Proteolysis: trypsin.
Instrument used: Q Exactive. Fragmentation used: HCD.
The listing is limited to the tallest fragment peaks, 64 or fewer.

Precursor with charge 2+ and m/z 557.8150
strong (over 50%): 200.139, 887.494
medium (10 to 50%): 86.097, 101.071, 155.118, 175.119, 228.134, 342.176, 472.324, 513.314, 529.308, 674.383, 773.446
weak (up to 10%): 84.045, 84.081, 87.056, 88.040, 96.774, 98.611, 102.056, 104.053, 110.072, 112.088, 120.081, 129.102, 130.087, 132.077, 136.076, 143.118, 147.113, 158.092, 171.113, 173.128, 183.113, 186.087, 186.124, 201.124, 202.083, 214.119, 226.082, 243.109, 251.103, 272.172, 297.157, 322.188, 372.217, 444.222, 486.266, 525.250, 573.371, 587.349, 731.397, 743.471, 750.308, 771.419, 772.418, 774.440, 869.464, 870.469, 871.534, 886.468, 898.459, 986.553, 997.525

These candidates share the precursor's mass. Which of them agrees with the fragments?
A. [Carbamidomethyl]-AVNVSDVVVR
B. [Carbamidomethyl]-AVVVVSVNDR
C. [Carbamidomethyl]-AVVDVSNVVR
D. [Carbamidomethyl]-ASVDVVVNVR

[Carbamidomethyl]-AVNVSDVVVR, choice A.

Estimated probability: 85%
Assignments: 87.056 is immonium N, 88.040 is immonium D, 101.071 is a1, 112.088 is immonium R-NH3, 158.092 is y1-NH3, 175.119 is y1, 186.124 is internal VN-CO, 200.139 is a2, 214.119 is internal VN, 228.134 is b2, 342.176 is b3, 472.324 is y4, 587.349 is y5, 674.383 is y6, 773.446 is y7, 870.469 is y8-NH3, 887.494 is y8, 986.553 is y9